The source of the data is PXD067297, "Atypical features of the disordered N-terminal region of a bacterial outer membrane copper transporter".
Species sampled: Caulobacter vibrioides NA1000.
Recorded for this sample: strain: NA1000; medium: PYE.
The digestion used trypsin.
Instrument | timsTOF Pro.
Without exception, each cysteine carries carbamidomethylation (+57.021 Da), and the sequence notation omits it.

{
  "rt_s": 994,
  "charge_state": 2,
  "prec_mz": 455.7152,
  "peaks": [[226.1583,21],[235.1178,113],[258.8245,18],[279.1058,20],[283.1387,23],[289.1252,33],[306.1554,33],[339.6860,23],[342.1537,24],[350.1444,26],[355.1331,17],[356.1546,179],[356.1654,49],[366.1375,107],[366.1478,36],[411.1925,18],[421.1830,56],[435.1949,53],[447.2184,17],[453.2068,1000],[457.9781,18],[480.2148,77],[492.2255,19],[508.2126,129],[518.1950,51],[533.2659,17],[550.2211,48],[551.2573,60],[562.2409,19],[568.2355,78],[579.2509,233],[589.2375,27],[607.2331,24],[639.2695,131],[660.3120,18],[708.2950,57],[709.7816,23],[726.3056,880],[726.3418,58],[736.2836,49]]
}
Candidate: AISADLSSM(ox)
Posterior probability: 70%
Precursor neutral mass: 909.416 Da
Assigned peaks: 435.19 (y4-H2O), 453.21 (y4), 550.22 (y5-H2O), 568.24 (y5), 639.27 (y6), 708.30 (y7-H2O), 726.31 (y7)